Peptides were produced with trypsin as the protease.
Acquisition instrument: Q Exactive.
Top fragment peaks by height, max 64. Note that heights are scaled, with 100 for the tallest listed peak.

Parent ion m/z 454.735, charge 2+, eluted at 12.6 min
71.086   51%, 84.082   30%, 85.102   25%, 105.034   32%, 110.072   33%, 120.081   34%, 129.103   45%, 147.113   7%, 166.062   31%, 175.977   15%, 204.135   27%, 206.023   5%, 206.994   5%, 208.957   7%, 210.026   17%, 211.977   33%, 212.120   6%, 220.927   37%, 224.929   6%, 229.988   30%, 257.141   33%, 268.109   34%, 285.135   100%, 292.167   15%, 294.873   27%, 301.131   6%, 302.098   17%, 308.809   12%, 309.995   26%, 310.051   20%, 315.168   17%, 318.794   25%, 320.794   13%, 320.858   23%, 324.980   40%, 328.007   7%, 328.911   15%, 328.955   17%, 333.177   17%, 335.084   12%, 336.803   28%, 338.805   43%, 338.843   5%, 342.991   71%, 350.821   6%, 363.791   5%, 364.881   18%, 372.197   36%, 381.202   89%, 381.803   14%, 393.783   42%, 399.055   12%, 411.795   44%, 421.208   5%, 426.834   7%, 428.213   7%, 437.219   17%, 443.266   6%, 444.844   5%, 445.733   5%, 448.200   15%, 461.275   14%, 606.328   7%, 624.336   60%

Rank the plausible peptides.
FHYKEGK 99%

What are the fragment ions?
imm K-NH3	84.082
imm H	110.072
imm F	120.081
y1-H2O	129.103
y1	147.113
y2	204.135
a2	257.141
b2	285.135
y3-H2O	315.168
y3	333.177
y6-H2O^2	372.197
y6^2	381.202
YKE internal	421.208
y4-H2O	443.266
p-H2O^2	445.733
b3	448.200
y4	461.275
y5-H2O	606.328
y5	624.336

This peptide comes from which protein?
40S ribosomal protein S3 (Tc00.1047053430605.29, Q4CUL0, Trypanosoma cruzi), residues 76 to 82; number of other genes with the same peptide: 1.

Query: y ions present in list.
y1, y2, y3, y4, y5 and y6.